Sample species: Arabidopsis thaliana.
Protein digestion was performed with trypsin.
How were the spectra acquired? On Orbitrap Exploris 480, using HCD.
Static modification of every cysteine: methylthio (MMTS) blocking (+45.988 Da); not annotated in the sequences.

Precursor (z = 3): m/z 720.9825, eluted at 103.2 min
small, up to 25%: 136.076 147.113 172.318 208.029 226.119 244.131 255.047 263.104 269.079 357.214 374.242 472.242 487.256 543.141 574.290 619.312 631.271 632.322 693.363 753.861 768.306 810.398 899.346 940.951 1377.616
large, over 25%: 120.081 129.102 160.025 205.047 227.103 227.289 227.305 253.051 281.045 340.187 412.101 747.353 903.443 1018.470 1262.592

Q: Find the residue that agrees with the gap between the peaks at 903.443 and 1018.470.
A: The spacing of 115.027 matches aspartate (D), whose residue mass is 115.027.

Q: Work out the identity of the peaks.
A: 147.113 y1 +K; 374.242 y3 +NL; 632.322 y5 +EE; 747.353 y6 +D; 903.443 y8 +GV; 1018.470 y9 +D; 1262.592 y11 +PF; 1377.616 y12 +D; 940.951 y16^2; 281.045 b2 +MC; 543.141 b4 +FD; 899.346 b7 +IKD; 129.102 y1-H2O; 357.214 y3-NH3; 253.051 a2; 244.131 KD internal; 263.104 FD internal; 412.101 CFD internal; 472.242 DIKD internal; 631.271 PFDGVD internal; 120.081 imm F

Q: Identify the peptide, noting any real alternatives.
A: MCFDIKDPFDGVDEENLK (confidence 0.99)